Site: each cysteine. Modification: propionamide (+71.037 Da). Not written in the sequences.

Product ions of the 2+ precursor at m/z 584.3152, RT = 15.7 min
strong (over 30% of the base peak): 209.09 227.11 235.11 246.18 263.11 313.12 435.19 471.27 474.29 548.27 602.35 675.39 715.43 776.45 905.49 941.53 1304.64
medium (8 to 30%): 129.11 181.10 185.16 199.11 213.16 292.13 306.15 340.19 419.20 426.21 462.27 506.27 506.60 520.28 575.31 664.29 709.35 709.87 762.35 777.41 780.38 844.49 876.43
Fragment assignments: [(246.18, "y2"), (474.29, "y4"), (602.35, "y5"), (715.43, "y6"), (844.49, "y7"), (941.53, "y8"), (471.27, "y8^2"), (227.11, "b2"), (462.27, "y8-18^2"), (209.09, "b2-18"), (306.15, "b3-18"), (435.19, "b4-18"), (548.27, "b5-18"), (575.31, "parent-18^2"), (340.19, "int(PEI)")]
Suggested sequence: EPPEIQLDVK (very strong, 99%)
Modified residues: none
Theoretical neutral mass: 1166.6183 Da
Intensity explained: 41%
Bonds covered: 6 of 9
Protein: Titin (A0A8P4FY84)
Protein positions: 6418-6427
Neutral mass: 1166.616 Da
Order not shown by the fragments: E1-P2, L7-D8, V9-K10

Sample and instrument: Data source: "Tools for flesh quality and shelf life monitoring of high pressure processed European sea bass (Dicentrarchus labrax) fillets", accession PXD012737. Sample organism: Dicentrarchus labrax. Digestion of the proteins employed trypsin. The experiment used TripleTOF 5600 as its mass spectrometer.